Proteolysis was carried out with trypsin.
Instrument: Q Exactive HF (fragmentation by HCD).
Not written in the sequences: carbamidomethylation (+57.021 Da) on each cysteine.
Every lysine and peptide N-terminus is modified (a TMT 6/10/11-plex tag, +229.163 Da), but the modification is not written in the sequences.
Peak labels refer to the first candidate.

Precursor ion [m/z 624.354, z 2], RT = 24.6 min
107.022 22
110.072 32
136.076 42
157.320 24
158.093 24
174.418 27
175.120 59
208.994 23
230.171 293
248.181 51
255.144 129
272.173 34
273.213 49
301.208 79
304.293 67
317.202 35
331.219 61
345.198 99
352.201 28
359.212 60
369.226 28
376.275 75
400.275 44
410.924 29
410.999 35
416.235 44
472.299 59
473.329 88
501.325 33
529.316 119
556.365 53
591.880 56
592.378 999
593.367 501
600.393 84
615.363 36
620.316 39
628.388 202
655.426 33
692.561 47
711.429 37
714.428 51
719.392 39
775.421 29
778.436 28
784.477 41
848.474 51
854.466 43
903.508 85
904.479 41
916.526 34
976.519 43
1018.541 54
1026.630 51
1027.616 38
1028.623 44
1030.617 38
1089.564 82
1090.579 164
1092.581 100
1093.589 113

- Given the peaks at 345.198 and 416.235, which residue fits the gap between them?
  The gap equals 71.037 and corresponds to alanine (A), which has a residue mass of 71.037.

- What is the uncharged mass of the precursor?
  From (m/z − 1.00728) × 2 we get 1246.693 Da.

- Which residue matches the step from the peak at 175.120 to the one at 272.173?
  The gap is 97.053, which matches proline (P), residue mass 97.053.

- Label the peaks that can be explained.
  y1 175.120
y2 272.173
y5 620.316
y6 719.392
y8 903.508
b1 345.198
b2 416.235
b3 529.316
b4 628.388
b6 848.474
y1-NH3 158.093
y2-NH3 255.144
a1 317.202
a3 501.325
a4 600.393
immonium Y 136.076
whole tag 230.171

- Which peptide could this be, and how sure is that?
  DAIVYGQPR (0.99)

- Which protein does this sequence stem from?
  Serine palmitoyltransferase 2 (Sptlc2, Q3B7D2), residues 292 to 300.

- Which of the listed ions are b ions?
  b1, b2, b3, b4 and b6.

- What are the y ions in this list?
  y1, y2, y5, y6 and y8.